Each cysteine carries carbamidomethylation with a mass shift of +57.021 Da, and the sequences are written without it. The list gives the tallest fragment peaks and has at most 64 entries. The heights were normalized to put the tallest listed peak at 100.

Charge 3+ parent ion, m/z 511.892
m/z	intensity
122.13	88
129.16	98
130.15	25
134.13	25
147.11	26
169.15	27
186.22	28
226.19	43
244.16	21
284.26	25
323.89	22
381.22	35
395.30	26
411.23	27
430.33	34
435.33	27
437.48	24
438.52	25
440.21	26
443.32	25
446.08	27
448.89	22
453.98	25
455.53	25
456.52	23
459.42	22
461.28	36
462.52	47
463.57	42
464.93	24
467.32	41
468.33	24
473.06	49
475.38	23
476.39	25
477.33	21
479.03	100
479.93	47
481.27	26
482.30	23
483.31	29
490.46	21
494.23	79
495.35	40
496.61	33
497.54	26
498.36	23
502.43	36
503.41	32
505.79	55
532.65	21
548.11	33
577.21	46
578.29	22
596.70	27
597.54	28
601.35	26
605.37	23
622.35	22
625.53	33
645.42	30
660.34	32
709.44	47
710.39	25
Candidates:
1) SRS(+79.97)PSTESQLM(+15.99)SK, 60%
2) SRSPST(+79.97)ESQLM(+15.99)SK, 20%
3) SRSPS(+79.97)TESQLM(+15.99)SK, 10%
Protein match: Beta-adducin (ADD2, P35612)
Precursor neutral mass: 1532.654 Da
Ions assigned, assuming the first:
122.13	88	?
129.16	98	y1-H2O+
130.15	25	?
134.13	25	?
147.11	26	y1+
169.15	27	?
186.22	28	?
226.19	43	?
244.16	21	b2+
284.26	25	?
323.89	22	?
381.22	35	y3+
395.30	26	?
411.23	27	b3+
430.33	34	?
435.33	27	?
437.48	24	?
438.52	25	?
440.21	26	?
443.32	25	?
446.08	27	?
448.89	22	?
453.98	25	?
455.53	25	?
456.52	23	?
459.42	22	?
461.28	36	?
462.52	47	?
463.57	42	?
464.93	24	?
467.32	41	?
468.33	24	?
473.06	49	?
475.38	23	?
476.39	25	?
477.33	21	?
479.03	100	?
479.93	47	?
481.27	26	?
482.30	23	?
483.31	29	?
490.46	21	?
494.23	79	y4+
495.35	40	?
496.61	33	?
497.54	26	?
498.36	23	?
502.43	36	?
503.41	32	?
505.79	55	?
532.65	21	?
548.11	33	?
577.21	46	b10++ or b5-H2O+
578.29	22	?
596.70	27	?
597.54	28	?
601.35	26	?
605.37	23	y5-NH3+
622.35	22	y5+
625.53	33	?
645.42	30	?
660.34	32	?
709.44	47	y6+
710.39	25	y6+ iso1

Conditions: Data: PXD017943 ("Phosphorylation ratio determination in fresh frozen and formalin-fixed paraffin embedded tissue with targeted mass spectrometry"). Species sampled: Homo sapiens. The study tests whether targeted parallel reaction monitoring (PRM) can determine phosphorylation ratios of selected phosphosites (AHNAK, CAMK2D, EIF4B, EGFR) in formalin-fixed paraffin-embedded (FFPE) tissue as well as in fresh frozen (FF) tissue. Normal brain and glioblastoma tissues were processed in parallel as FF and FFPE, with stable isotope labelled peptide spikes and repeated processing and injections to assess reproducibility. Instrument used: Orbitrap Fusion Lumos. Expect fragment mass errors of up to 0.5 m/z.